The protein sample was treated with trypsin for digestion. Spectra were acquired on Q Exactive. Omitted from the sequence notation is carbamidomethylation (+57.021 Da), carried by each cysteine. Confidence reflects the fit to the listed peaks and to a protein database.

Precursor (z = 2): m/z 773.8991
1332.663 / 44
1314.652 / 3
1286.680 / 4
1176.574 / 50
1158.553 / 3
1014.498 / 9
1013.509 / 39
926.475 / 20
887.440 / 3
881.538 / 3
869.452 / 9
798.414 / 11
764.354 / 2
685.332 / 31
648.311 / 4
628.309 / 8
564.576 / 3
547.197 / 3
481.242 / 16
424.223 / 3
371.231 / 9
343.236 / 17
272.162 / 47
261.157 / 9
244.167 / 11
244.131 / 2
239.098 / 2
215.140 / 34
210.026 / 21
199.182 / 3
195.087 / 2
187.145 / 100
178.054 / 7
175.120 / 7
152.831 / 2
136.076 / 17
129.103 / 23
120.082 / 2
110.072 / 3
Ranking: {"TIGVYSGALGFGYNK": "99%"}
PTMs: none | Calculated monoisotopic mass: 1545.7827 Da | Matched intensity: 87% | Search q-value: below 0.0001 | Neutral mass: 1545.784 Da | Residues the ladder does not order: T1-I2, N14-K15
Ions assigned:
F immonium	120.082
y1-H2O	129.103
Y immonium	136.076
a2	187.145
b2	215.140
y2-NH3	244.131
a3	244.167
y2	261.157
b3	272.162
a4	343.236
b4	371.231
y3	424.223
y4	481.242
y5	628.309
y6	685.332
y7	798.414
y8	869.452
y9	926.475
y10	1013.509
y11-H2O	1158.553
y11	1176.574
y13-H2O	1314.652
y13	1332.663